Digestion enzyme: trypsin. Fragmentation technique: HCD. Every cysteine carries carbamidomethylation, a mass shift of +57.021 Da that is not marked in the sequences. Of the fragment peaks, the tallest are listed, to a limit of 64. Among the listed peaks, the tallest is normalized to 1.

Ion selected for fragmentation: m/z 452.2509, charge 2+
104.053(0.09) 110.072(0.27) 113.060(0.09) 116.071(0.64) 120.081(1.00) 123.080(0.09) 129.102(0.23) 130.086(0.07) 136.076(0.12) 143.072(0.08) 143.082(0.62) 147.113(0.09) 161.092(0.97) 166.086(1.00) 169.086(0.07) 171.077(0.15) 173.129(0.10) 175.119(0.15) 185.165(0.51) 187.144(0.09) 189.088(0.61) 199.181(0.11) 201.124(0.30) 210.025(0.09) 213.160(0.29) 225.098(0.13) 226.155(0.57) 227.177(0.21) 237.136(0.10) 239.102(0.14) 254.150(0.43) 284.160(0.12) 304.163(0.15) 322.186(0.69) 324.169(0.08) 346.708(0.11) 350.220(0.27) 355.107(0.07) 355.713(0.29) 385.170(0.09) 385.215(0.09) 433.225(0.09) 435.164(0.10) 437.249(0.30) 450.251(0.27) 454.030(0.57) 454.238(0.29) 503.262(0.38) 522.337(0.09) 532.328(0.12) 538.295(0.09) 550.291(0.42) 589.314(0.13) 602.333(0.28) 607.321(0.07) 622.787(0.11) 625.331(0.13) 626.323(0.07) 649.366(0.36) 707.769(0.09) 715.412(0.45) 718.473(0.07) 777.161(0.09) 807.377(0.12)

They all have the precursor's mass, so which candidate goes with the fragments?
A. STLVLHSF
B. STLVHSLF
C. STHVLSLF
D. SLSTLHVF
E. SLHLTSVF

STLVHSLF, choice B. Per candidate, the matched b and y ions number 5 for A, 7 for B, 5 for C, 2 for D and 2 for E.

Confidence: confident
Peak identities:
y1 166.086
Imm-F 120.081
a2 161.092
b2 189.088
y6 715.412
y4 503.262
internal-LVHS 437.249
y5 602.333
Imm-H 110.072
internal-LVH 350.220
b6-H2O++ 304.163
b2-H2O 171.077
b6 625.331
b3-H2O 284.160
b5 538.295
internal-VHS 324.169
b6-H2O 607.321